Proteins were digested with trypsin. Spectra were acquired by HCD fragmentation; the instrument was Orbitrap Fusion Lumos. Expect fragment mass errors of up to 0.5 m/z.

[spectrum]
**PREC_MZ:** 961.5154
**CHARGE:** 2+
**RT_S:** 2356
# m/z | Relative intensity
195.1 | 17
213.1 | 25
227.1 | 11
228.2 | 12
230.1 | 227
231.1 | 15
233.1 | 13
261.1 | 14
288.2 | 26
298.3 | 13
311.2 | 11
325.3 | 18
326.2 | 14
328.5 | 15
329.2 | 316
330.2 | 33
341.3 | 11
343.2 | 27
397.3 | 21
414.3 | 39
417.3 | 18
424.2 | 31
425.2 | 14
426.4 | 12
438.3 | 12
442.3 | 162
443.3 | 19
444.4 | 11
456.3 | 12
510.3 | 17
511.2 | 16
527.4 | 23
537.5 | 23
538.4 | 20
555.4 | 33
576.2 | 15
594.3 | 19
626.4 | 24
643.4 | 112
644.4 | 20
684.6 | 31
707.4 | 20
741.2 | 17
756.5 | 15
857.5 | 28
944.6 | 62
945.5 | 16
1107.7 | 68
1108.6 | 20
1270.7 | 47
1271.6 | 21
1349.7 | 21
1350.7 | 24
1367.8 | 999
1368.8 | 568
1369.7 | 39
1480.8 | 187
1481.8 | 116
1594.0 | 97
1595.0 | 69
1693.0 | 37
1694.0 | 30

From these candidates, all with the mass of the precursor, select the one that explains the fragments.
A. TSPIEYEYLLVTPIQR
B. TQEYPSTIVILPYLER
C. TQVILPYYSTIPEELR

C. Count the b and y ions that match: 0 for A, 3 for B and 18 for C.

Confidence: 0.99
Peak assignments: 213.1 b2-17, 230.1 b2, 288.2 y2, 311.2 b3-18, 329.2 b3, 414.3 a4, 417.3 y3, 424.2 b4-18, 442.3 b4, 443.3 b4 M+1, 527.4 a5, 537.5 b5-18, 555.4 b5, 626.4 y5-17, 643.4 y5, 644.4 y5 M+1, 684.6 y11^2, 756.5 y6, 857.5 y7, 944.6 y8, 945.5 y8 M+1, 1107.7 y9, 1108.6 y9 M+1, 1270.7 y10, 1271.6 y10 M+1, 1349.7 y11-18, 1350.7 y11-17, 1367.8 y11, 1368.8 y11 M+1, 1480.8 y12, 1481.8 y12 M+1, 1594.0 y13, 1595.0 y13 M+1, 1693.0 y14, 1694.0 y14 M+1